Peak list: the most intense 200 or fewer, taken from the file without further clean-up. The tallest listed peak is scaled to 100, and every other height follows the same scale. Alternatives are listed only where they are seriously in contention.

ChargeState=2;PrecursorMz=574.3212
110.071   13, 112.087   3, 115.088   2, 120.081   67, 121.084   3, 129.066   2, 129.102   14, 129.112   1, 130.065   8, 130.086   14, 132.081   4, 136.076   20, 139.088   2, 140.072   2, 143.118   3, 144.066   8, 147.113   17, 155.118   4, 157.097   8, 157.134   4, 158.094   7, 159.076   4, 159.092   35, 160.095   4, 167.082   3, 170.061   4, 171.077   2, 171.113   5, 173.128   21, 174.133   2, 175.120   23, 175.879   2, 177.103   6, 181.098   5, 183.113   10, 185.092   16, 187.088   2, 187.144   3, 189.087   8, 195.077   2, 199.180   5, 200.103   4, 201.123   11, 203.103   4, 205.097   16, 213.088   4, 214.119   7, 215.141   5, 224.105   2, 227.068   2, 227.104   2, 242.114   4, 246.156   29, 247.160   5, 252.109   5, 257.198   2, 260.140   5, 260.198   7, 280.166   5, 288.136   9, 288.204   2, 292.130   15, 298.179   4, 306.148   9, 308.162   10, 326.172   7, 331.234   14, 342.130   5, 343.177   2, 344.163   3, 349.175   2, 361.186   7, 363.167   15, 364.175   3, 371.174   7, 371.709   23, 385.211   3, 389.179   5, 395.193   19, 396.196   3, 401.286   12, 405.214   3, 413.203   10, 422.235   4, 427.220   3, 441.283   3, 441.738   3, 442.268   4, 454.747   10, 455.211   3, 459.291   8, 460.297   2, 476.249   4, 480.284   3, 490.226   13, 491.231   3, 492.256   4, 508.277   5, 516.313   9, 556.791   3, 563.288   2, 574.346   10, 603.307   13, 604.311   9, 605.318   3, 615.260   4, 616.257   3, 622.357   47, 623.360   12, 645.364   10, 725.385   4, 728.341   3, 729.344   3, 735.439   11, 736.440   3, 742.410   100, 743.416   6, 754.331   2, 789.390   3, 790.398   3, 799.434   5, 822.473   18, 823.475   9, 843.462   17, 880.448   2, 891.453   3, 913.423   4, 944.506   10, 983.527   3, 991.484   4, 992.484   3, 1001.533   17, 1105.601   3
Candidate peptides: {"[-17.0265]-QTLSIYQALK": "secure"}
Mass error: -0.5 ppm
Matched intensity: 29%
Organism: Homo sapiens
Measured neutral mass: 1146.628 Da
Ions assigned: y_5 622.36; imm(Y) 136.08; b_4-H2O 395.19; y_7 822.47; b_9 1001.53; y_1 147.11; a_2 185.09; internal-YQA 363.17; y_1-H2O 129.10; y_1-NH3 130.09; y_3 331.23; y_5 13C 623.36; y_6 735.44; b_3-H2O 308.16; b_4 413.20; y_7 13C 823.48; y_4 459.29; y_2 260.20; b_3 326.17; b_5-H2O 508.28; internal-IYQA 476.25; b_2 213.09; a_3 298.18; y_4-NH3 442.27; b_4-H2O 13C 396.20; y_6 13C 736.44; internal-IYQ 405.21; a_4 385.21; b_9-H2O 983.53; y_4-H2O 441.28; b_2-H2O 195.08; y_4 13C 460.30

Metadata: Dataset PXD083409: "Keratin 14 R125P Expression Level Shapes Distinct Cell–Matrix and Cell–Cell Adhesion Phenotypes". Taxon: Homo sapiens. Sample details: material: integrin adhesion complexes from keratinocytes; time: 72 h culture; extract: DTBP-crosslinked integrin adhesion complex isolation, in-gel trypsin digestion. The peptides result from digestion with trypsin. Instrument: Q Exactive HF.